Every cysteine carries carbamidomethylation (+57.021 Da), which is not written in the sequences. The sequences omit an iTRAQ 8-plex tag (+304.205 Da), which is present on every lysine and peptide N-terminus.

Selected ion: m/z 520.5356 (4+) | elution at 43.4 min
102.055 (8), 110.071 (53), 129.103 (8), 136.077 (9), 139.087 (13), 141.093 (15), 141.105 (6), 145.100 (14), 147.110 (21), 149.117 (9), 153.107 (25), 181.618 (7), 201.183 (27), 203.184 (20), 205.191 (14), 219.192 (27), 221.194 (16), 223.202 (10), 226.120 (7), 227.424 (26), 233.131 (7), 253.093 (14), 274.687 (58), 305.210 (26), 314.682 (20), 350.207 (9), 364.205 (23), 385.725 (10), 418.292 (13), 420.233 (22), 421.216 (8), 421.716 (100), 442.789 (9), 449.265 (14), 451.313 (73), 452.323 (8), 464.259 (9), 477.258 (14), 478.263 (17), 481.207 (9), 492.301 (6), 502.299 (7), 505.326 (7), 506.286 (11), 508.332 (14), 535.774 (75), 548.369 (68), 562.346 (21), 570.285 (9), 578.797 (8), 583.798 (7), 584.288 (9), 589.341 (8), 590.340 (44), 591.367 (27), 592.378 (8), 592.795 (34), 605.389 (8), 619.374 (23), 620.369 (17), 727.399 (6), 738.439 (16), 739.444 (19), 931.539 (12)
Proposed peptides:
  N(+0.98)GIHDLDNISFPK: near certain, 99%
Mods: deamidation on N1 | Molecular formula: C79[13C]14H147N23[15N]2O28 | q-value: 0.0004 | Taxon: Capra hircus | Order taken from the database: I9-F11
Explained peaks: {"110.07": "imm(H)", "253.09": "int(HD)", "274.69": "y2^2+", "305.21": "cleaved tag", "364.21": "b4^2+", "420.23": "b1", "421.72": "b5^2+", "449.27": "a2", "451.31": "y1", "477.26": "b2", "478.26": "b6^2+", "535.77": "b7^2+", "548.37": "y2", "562.35": "a3", "583.80": "b8-H2O^2+", "584.29": "b8-NH3^2+", "590.34": "b3", "592.80": "b8^2+", "727.40": "b4"}

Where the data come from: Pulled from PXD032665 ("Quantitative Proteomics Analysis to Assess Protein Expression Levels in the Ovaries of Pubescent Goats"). The analysed material came from Capra hircus. The study compares ovarian protein abundance between prepubertal and pubertal goats of an indigenous breed to find proteins linked to puberty onset. Left ovaries from three prepubertal and three pubertal goats were labelled with iTRAQ, pooled and analysed together by LC-MS/MS. Sample conditions: strain: Anhui white goat; material: ovary; itraq mix: prepubertal and pubertal ovaries. Protease used: trypsin. Instrument for these spectra: Q Exactive HF.